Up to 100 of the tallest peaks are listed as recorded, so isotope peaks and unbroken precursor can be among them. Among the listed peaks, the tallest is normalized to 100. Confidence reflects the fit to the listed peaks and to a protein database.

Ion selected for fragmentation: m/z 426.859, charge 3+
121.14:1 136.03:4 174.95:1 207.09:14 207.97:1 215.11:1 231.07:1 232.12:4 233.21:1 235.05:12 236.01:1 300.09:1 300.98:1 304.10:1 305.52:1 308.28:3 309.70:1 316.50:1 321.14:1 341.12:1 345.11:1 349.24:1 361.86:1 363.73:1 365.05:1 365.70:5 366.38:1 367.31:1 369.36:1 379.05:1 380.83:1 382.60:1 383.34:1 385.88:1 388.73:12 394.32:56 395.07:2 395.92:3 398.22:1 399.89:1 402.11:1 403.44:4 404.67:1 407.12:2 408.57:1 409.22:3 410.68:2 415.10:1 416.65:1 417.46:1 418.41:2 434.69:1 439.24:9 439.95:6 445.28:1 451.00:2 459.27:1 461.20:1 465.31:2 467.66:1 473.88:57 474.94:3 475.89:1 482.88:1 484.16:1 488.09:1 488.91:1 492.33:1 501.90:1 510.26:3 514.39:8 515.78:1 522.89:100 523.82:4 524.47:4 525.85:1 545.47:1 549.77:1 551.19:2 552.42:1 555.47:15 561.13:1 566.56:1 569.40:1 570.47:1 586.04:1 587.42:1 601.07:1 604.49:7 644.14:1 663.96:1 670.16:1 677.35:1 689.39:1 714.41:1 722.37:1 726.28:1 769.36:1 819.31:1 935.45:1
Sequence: AYS(ph)FDRNLGR
Conf.: 99%
Molecular formula: C52H80N17O19P; Matched intensity: 74%; Precursor neutral mass: 1277.555 Da; Order not shown by the fragments: N7-L8, G9-R10
Ions assigned: Y immonium at 136.03; a2+ at 207.09; y2+ at 232.12; b2+ at 235.05; y5++ at 308.28; y6++ at 365.70; precursor-H3PO4+++ at 394.32; y9+++ at 403.44; b6++ at 410.68; y7++ at 439.24; y8-H3PO4++ at 473.88; y8++ at 522.89; b8++ at 524.47; y9-H3PO4++ at 555.47; y9++ at 604.49

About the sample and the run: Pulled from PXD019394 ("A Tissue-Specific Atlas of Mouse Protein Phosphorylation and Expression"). Source organism: Mus musculus. Sample details: run type: fraction series; material: testis; extract: phosphopeptides, SCX-IMAC enrichment; fraction: 9. For digestion, trypsin was used. Setup: LTQ Orbitrap, CID. Fragments were measured at unit resolution, so match them within 0.5 m/z.